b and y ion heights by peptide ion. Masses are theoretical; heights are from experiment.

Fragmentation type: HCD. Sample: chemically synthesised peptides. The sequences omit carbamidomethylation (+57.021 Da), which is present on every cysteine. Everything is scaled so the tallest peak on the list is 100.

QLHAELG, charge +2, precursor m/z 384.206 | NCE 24
- 189.123: 39.0 "y2"
- 290.148: 27.0 "b5^2"
- 346.690: 20.0 "b6^2"
- 379.209: 11.0 "b3"
- 450.246: 7.0 "b4"
- 526.262: 3.0 "y5"
- 579.289: 100.0 "b5"
- 692.373: 12.0 "b6"

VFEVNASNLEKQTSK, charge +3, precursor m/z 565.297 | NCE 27
- 147.113: 1.0 "y1"
- 234.145: 2.0 "y2"
- 247.144: 20.0 "b2"
- 335.193: 2.0 "y3"
- 376.187: 8.0 "b3"
- 463.251: 2.0 "y4"
- 517.777: 4.0 "y9^2"
- 553.296: 5.0 "y10^2"
- 591.346: 3.0 "y5"
- 610.318: 28.0 "y11^2"
- 659.852: 36.0 "y12^2"
- 720.389: 3.0 "y6"
- 724.373: 100.0 "y13^2"
- 797.907: 44.0 "y14^2"
- 833.473: 2.0 "y7"
- 947.516: 3.0 "y8"
- 1034.548: 5.0 "y9"
- 1105.585: 3.0 "y10"
- 1219.628: 2.0 "y11"

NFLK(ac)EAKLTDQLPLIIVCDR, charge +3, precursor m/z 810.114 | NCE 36
- 175.119: 21.0 "y1"
- 262.119: 16.0 "b2"
- 290.146: 2.0 "y2"
- 375.203: 18.0 "b3"
- 450.177: 8.0 "y3"
- 493.279: 2.0 "y8^2"
- 545.308: 7.0 "b4"
- 549.245: 19.0 "y4"
- 662.329: 35.0 "y5"
- 674.351: 5.0 "b5"
- 722.396: 1.0 "b12^2"
- 745.388: 5.0 "b6"
- 775.413: 36.0 "y6"
- 873.483: 2.0 "b7"
- 888.497: 16.0 "y7"
- 985.550: 100.0 "y8"
- 986.567: 35.0 "b8"
- 1098.634: 5.0 "y9"
- 1202.642: 5.0 "b10"
- 1226.693: 2.0 "y10"
- 1341.719: 4.0 "y11"
- 1442.767: 4.0 "y12"
- 1443.784: 2.0 "b12"

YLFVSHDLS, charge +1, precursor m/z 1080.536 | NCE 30
- 277.155: 59.0 "b2"
- 424.223: 54.0 "b3"
- 471.220: 70.0 "y4"
- 523.292: 9.0 "b4"
- 558.252: 56.0 "y5"
- 610.324: 6.0 "b5"
- 657.320: 20.0 "y6"
- 747.382: 15.0 "b6"
- 804.389: 19.0 "y7"
- 862.409: 100.0 "b7"
- 975.493: 34.0 "b8"

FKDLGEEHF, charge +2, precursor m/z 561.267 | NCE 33
- 166.086: 3.0 "y1"
- 276.171: 25.0 "b2"
- 303.145: 62.0 "y2"
- 391.198: 27.0 "b3"
- 432.188: 17.0 "y3"
- 478.727: 8.0 "b8^2"
- 487.733: 40.0 "y8^2"
- 504.282: 4.0 "b4"
- 618.252: 39.0 "y5"
- 690.346: 2.0 "b6"
- 731.336: 33.0 "y6"
- 819.388: 6.0 "b7"
- 846.363: 100.0 "y7"
- 956.447: 4.0 "b8"
- 974.458: 9.0 "y8"

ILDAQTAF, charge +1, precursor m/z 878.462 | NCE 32
- 166.086: 14.0 "y1"
- 227.175: 40.0 "b2"
- 237.123: 10.0 "y2"
- 338.171: 5.0 "y3"
- 342.202: 100.0 "b3"
- 413.239: 40.0 "b4"
- 466.230: 12.0 "y4"
- 537.267: 4.0 "y5"
- 541.298: 19.0 "b5"
- 642.346: 11.0 "b6"
- 713.383: 4.0 "b7"

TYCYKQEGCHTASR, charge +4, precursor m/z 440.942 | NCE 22
- 265.118: 8.0 "b2"
- 286.151: 2.0 "y5^2"
- 333.188: 2.0 "y3"
- 391.853: 1.0 "y10^3"
- 394.677: 3.0 "y7^2"
- 434.236: 4.0 "y4"
- 446.207: 8.0 "y11^3"
- 459.198: 2.0 "y8^2"
- 499.550: 100.0 "y12^3"
- 523.228: 2.0 "y9^2"
- 553.905: 41.0 "y13^3"
- 587.275: 2.0 "y10^2"
- 668.807: 3.0 "y11^2"

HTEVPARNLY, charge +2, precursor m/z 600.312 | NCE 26
- 182.081: 7.0 "y1"
- 239.114: 81.0 "b2"
- 367.203: 2.0 "y6^2"
- 368.156: 21.0 "b3"
- 396.212: 2.0 "b7^2"
- 416.737: 1.0 "y7^2"
- 453.233: 4.0 "b8^2"
- 467.225: 41.0 "b4"
- 509.775: 28.0 "b9^2"
- 531.783: 1.0 "y9^2"
- 565.309: 2.0 "y4"
- 635.315: 1.0 "b6"
- 636.346: 3.0 "y5"
- 733.399: 100.0 "y6"
- 832.468: 31.0 "y7"
- 905.459: 1.0 "b8"
- 961.510: 85.0 "y8"
- 1018.543: 2.0 "b9"
- 1062.558: 77.0 "y9"

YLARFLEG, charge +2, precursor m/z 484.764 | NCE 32
- 205.082: 3.0 "y2"
- 277.155: 8.0 "b2"
- 504.293: 8.0 "b4"
- 621.336: 6.0 "y5"
- 651.361: 13.0 "b5"
- 692.373: 100.0 "y6"
- 764.445: 15.0 "b6"
- 805.457: 37.0 "y7"
- 893.488: 3.0 "b7"

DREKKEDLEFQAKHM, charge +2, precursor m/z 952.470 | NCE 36
- 272.135: 4.0 "b2"
- 287.117: 100.0 "y2"
- 401.178: 4.0 "b3"
- 415.212: 10.0 "y3"
- 486.249: 6.0 "y4"
- 507.764: 1.0 "b8^2"
- 529.273: 4.0 "b4"
- 572.286: 3.0 "b9^2"
- 614.308: 1.0 "y5"
- 645.820: 5.0 "b10^2"
- 657.368: 4.0 "b5"
- 709.849: 9.0 "b11^2"
- 745.368: 11.0 "b12^2"
- 761.376: 4.0 "y6"
- 786.410: 7.0 "b6"
- 809.415: 12.0 "b13^2"
- 877.945: 6.0 "b14^2"
- 890.419: 2.0 "y7"
- 894.957: 10.0 "y14^2"
- 901.437: 27.0 "b7"
- 1003.503: 4.0 "y8"
- 1014.521: 3.0 "b8"
- 1118.530: 1.0 "y9"
- 1143.564: 7.0 "b9"
- 1290.632: 3.0 "b10"
- 1418.691: 4.0 "b11"
- 1489.728: 3.0 "b12"
- 1503.762: 1.0 "y12"
- 1617.823: 6.0 "b13"